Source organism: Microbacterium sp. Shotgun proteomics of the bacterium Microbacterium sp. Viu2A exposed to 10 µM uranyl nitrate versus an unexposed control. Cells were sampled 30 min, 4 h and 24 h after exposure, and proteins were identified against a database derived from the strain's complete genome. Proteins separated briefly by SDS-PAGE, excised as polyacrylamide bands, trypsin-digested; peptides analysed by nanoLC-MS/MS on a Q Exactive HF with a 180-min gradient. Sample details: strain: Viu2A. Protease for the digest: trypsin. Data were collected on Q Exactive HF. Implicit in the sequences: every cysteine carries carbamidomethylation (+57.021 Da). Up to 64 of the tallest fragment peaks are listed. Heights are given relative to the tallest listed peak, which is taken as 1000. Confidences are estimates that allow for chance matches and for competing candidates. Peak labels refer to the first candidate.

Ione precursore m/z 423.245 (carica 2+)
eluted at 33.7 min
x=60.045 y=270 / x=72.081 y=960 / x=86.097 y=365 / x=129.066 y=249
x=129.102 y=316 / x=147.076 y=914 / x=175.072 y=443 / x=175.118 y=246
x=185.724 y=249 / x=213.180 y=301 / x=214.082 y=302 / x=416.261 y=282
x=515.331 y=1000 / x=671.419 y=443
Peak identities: 175.118 y1 +R, 416.261 y3 +QI, 515.331 y4 +V, 671.419 y6 +GV, 175.072 b2 +SS, 214.082 b3-H2O, 60.045 a1, 147.076 a2, 72.081 immonium V, 86.097 immonium L/I
Assignment: SSGVVQIR
Assignment confidence: very high, 99%
Also possible: none close
Backbone bonds with an ion: 4 of 7
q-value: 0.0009
Residues the ladder does not order: G3-V4, Q6-I7